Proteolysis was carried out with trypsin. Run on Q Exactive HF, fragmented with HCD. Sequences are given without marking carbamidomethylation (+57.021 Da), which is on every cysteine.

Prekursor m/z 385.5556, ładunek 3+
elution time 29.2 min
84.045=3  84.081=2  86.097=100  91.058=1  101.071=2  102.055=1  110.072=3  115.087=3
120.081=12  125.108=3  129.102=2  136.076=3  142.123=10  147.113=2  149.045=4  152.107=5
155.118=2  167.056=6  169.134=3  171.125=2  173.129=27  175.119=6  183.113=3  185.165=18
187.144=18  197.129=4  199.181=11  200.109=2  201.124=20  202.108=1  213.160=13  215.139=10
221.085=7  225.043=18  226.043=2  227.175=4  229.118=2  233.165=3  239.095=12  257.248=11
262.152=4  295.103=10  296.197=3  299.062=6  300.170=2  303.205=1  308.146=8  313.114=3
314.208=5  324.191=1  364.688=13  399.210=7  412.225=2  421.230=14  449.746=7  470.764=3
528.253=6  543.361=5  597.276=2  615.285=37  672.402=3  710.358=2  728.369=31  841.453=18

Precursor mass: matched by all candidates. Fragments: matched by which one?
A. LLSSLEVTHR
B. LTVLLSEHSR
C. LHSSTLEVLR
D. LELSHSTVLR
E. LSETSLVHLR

B, peptide LTVLLSEHSR. A count of matched b and y ions gives 5 for A, 14 for B, 1 for C, 1 for D and 2 for E.

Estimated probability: 0.99
What each peak is:
84.045,Imm-E-H2O
86.097,Imm-L/I
102.055,Imm-E
110.072,Imm-H
173.129,internal TV-CO
175.119,y1
183.113,internal TV-H2O
185.165,internal VL-CO
187.144,a2
197.129,b2-H2O
199.181,internal LL-CO
200.109,y3++
201.124,internal TV
213.160,internal VL
215.139,b2
227.175,internal LL
262.152,y2
296.197,b3-H2O
308.146,y5++
314.208,b3
364.688,y6++
399.210,y3
412.225,y7-H2O++
421.230,y7++
470.764,y8++
528.253,y4
597.276,y5-H2O
615.285,y5
710.358,y6-H2O
728.369,y6
841.453,y7